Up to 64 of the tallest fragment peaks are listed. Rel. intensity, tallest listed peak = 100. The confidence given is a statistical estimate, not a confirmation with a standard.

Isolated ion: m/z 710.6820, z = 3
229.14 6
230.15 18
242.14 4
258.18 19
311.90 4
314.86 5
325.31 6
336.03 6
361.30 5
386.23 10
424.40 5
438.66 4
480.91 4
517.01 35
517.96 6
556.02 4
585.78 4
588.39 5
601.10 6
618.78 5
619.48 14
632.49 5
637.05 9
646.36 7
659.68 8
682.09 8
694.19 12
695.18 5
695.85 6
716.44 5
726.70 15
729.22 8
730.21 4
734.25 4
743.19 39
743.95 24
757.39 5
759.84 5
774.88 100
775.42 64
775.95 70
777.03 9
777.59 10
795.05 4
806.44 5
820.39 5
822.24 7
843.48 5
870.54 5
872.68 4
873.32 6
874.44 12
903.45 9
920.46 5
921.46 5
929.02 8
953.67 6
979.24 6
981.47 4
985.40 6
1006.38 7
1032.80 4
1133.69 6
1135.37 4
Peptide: AWQPVPPEEFESSPVM(+15.99)RK
P(correct): 0.65
Fragment ions: [(230.15, "a2"), (258.18, "b2"), (386.23, "b3"), (517.01, "y13^3"), (646.36, "y5"), (726.70, "y12^2"), (743.19, "b13^2"), (774.88, "y13^2"), (820.39, "y7")]

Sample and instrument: This sample is of Arabidopsis thaliana origin. Conditions of this sample: genotype: DCS6 overexpression (YFP tag); treatment: immunoprecipitation bait DCS6 (YFP tag). The protein sample was treated with trypsin for digestion. The instrument was Orbitrap Fusion, and the fragmentation method was HCD. Fragments were measured at unit resolution, so match them within 0.5 m/z.